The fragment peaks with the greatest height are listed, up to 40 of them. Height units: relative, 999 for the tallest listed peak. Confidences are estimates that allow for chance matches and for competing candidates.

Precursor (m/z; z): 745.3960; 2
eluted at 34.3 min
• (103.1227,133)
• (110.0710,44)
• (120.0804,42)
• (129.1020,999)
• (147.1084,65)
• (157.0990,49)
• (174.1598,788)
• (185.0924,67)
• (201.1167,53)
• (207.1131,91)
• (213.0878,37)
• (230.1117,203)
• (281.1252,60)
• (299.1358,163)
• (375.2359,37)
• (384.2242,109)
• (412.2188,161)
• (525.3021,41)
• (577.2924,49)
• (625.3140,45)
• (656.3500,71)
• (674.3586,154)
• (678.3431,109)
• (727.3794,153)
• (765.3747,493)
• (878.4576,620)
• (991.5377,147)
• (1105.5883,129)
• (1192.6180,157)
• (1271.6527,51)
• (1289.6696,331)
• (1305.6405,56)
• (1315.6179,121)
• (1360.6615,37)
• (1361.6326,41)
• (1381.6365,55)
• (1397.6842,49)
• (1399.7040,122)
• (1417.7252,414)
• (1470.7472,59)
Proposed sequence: SLPSNIISTSDVTR (prob. 0.99)
PTMs: none
Calculated mass: 1488.7784 Da
Matched intensity: 39%
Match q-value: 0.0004
Termini: one end was not made by the enzyme
Order not fixed by the main ion series: S1-L2, S10-D11, V12-R14
Peaks accounted for: y3 = 375.24; y5 = 577.29; y6 = 678.34; y7 = 765.37; y8 = 878.46; y9 = 991.54; y10 = 1105.59; y11 = 1192.62; y12 = 1289.67; y12-H2O = 1271.65; internal-PSN-H2O = 281.13; internal-PSN = 299.14; internal-LPSN = 412.22; internal-PSNII = 525.30

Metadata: Cleaved with trypsin.